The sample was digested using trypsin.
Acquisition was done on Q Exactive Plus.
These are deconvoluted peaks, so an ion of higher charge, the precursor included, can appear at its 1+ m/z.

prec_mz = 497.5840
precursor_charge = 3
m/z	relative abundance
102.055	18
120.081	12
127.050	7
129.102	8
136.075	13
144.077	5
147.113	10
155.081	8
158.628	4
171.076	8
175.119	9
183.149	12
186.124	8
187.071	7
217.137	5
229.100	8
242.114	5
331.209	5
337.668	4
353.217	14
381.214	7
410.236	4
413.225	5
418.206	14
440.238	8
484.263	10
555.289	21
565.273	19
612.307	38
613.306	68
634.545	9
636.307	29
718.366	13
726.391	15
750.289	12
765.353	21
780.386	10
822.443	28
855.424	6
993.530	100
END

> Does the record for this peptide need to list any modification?
No, none.

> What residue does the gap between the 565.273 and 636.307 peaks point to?
Taking the difference yields 71.034, in agreement with alanine (A), residue mass 71.037.

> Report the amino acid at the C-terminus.
Arginine [R].

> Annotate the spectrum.
y1 175.119
y3 418.206
y4 565.273
y5 636.307
y6 765.353
b3 413.225
b4 484.263
b5 613.306
b6 726.391
imm(E) 102.055
imm(F) 120.081

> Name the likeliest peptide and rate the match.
{"RQQAELEAFENR": "firm, 99%"}

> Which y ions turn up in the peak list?
y1, y3, y4, y5 and y6.

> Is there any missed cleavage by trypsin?
1, namely after R1.

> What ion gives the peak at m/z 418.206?
The ion y3 accounts for m/z 418.206: the last 3 residues (ENR), charge 1+.

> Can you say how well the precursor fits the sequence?
With a calculated m/z of 497.5831, the error comes to +1.9 ppm.